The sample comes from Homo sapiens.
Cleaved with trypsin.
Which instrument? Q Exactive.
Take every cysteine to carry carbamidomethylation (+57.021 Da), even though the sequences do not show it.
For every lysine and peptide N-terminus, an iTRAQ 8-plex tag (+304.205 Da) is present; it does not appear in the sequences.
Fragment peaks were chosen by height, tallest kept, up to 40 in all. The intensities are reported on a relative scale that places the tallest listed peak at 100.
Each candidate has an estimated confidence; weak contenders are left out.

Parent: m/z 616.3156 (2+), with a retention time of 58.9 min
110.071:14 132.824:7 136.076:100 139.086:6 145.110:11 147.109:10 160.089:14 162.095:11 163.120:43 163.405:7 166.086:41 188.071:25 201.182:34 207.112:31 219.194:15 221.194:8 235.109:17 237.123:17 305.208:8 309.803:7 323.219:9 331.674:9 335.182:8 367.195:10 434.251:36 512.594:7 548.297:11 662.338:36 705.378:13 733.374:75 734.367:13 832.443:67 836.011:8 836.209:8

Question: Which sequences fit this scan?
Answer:
* ENNAVYAF, very high, 99%

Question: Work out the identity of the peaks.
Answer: 136.08 (immonium Y); 166.09 (y(1)); 207.11 (internal-YA-28); 235.11 (internal-YA); 237.12 (y(2)); 434.25 (b(1)); 548.30 (b(2)); 662.34 (b(3)); 705.38 (a(4)); 733.37 (b(4)); 832.44 (b(5))

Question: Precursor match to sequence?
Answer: Against the calculated m/z of 616.3167, the error is -1.7 ppm.

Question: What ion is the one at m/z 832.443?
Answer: The peak at m/z 832.443 is the ion b(5), which here means the first 5 residues (ENNAV), charge 1+.

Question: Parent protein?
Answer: Adapter SH3BGRL (SH3BGRL, O75368), residues 87 to 94.

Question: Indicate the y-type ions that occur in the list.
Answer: y1 and y2.